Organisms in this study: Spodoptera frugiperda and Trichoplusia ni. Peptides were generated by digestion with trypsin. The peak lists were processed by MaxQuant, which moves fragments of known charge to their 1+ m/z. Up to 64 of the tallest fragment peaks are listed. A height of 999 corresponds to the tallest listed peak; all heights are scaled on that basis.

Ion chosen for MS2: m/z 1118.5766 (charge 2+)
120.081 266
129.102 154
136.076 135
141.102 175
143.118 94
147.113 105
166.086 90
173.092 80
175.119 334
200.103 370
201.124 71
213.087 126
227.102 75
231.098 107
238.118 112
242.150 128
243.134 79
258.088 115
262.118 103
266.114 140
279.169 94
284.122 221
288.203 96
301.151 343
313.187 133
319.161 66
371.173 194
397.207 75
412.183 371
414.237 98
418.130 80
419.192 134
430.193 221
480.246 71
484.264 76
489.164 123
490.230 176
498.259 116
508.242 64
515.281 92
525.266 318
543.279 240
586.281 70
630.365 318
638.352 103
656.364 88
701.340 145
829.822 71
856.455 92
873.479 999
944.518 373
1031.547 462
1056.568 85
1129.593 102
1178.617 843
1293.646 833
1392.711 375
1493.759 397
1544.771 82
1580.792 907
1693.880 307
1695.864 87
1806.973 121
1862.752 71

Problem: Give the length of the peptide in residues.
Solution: 21 residues in total.

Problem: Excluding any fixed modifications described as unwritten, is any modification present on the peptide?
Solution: None to report.

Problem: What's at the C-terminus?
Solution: Arginine, written R.

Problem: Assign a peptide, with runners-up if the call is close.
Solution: {"ETAQLLSTVDFSAPSTSNVLR": 0.99}

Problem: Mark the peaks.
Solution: 120.081 -> immonium F; 173.092 -> TA internal; 175.119 -> y1+; 200.103 -> AQ internal; 201.124 -> LS internal; 213.087 -> b2-H2O+; 231.098 -> b2+; 242.150 -> QL internal; 284.122 -> b3-H2O+; 288.203 -> y2+; 301.151 -> TAQ internal; 313.187 -> AQL internal; 412.183 -> b4-H2O+; 414.237 -> TAQL internal; 430.193 -> b4+; 515.281 -> a5+; 525.266 -> b5-H2O+; 543.279 -> b5+; 586.281 -> PSTSNV internal; 638.352 -> b6-H2O+; 656.364 -> b6+; 856.455 -> y8-NH3+; 873.479 -> y8+; 944.518 -> y9+; 1031.547 -> y10+; 1178.617 -> y11+; 1293.646 -> y12+; 1392.711 -> y13+; 1493.759 -> y14+; 1580.792 -> y15+; 1693.880 -> y16+; 1806.973 -> y17+

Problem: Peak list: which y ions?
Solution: y1, y2, y8, y9, y10, y11, y12, y13, y14, y15, y16 and y17.

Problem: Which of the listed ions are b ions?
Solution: b2, b4, b5 and b6.